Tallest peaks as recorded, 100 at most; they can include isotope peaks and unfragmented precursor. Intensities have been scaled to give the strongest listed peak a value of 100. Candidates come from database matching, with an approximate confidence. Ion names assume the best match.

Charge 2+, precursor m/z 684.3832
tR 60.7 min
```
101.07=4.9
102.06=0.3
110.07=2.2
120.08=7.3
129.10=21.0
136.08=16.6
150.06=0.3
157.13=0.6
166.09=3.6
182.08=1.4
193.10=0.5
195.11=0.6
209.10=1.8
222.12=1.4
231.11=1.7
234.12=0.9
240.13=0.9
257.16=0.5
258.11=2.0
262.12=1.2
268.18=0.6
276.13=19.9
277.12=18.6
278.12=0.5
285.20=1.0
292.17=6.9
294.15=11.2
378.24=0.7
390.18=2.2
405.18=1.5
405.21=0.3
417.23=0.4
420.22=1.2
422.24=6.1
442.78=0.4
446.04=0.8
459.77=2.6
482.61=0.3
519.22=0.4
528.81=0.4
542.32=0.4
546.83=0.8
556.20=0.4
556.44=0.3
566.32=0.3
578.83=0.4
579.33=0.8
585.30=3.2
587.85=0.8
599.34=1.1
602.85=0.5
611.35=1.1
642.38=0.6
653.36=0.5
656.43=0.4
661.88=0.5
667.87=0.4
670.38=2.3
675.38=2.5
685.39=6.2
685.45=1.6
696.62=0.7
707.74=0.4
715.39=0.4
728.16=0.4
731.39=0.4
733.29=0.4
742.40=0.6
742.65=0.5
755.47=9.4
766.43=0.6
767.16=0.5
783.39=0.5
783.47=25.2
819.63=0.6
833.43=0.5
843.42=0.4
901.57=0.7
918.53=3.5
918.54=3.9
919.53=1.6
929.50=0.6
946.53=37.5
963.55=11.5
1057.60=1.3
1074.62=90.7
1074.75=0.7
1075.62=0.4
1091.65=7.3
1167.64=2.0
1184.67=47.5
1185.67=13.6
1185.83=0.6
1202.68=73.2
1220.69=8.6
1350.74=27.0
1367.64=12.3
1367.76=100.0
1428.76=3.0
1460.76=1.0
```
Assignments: imm(Q) 101.07 | imm(F) 120.08 | imm(Y) 136.08 | y1 166.09 | int(KQ) 257.16 | b2-NH3 268.18 | y2-H2O 276.13 | y2-NH3 277.12 | y2-NH3 isotope 278.12 | b2 285.20 | int(YK) 292.17 | y2 294.15 | y3-NH3 405.21 | int(YKQ) 420.22 | y3 422.24 | b8-H2O++ 528.81 | y4 585.30 | b4 599.34 | a5 642.38 | b5 670.38 | prec-H2O++ 675.38 | a6 755.47 | b6-NH3 766.43 | b6 783.47 | a7 918.53 | a7 isotope 919.53 | b7-NH3 929.50 | b7 946.53 | b8-NH3 1057.60 | b8 1074.62 | b8 isotope 1075.62 | b9-H2O 1184.67 | b9-H2O isotope 1185.67 | b9 1202.68 | prec 1367.76
Top candidate: KRWQAIYKQF
How sure: 99%
Mods: none
Elemental formula: C66H98N18O14
Calculated monoisotopic mass: 1366.7510 Da
Error: +0.6 ppm
Backbone bonds with an ion: 7 of 9
Species: Homo sapiens
Neutral mass: 1366.752 Da
Stretches of unproven order: K1-R2, W3-Q4

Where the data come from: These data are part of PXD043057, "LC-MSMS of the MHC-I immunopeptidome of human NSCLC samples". The sample material stems from Homo sapiens. Experimental condition: material: lung tumor tissue; clinical group: non-small cell lung carcinoma; extract: MHC class I immunoprecipitation (W6/32), eluted peptides. The samples were not digested with a protease. Data were collected on orbitrap.